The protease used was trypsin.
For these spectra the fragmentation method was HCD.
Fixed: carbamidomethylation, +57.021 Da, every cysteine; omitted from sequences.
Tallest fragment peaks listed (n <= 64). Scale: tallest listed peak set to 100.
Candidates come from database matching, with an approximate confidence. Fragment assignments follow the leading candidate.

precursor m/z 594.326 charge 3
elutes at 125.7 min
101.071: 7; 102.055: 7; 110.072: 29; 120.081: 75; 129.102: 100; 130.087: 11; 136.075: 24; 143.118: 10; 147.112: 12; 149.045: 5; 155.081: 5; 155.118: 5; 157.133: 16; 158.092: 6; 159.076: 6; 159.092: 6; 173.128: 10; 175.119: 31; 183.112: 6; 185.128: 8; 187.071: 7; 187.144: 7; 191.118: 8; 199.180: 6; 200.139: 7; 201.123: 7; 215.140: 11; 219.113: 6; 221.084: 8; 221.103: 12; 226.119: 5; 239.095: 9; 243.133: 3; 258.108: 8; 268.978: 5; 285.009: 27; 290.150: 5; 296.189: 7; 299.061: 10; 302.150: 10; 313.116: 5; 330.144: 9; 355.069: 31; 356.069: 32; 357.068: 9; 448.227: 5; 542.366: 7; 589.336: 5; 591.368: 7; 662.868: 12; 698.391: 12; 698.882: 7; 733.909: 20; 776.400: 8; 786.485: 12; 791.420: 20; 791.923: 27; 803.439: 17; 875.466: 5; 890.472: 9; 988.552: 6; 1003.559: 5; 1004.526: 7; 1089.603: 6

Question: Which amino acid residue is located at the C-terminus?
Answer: Arginine, symbol R.

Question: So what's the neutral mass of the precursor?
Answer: 1779.956 Da, i.e. (m/z − 1.00728) × 3.

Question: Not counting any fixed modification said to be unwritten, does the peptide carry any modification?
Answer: No, none.

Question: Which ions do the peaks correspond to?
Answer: y_1 at 175.12, y_4 at 591.37, y_4 2+ at 296.19, y_10 2+ at 589.34, y_11 2+ at 662.87, y_12 2+ at 698.39, y_13 2+ at 733.91, y_14 2+ at 791.42, b_2 at 200.14, b_8 at 776.40, b_10 at 988.55, y_1-NH3 at 158.09, y_7-NH3 at 875.47, y_9-NH3 at 1089.60, b_2-NH3 at 183.11, int(DAA) at 258.11, int(AAF) at 290.15, imm. F at 120.08, y_14 2+ M+1 at 791.92

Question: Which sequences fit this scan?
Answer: AKDAAFATLVSDRFLR
Confidence in the match: probable

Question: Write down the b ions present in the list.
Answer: b2, b8 and b10.

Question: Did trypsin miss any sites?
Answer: Yes: after K2 and R13 (2 in all).

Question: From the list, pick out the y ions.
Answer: y1, y4, y10, y11, y12, y13 and y14.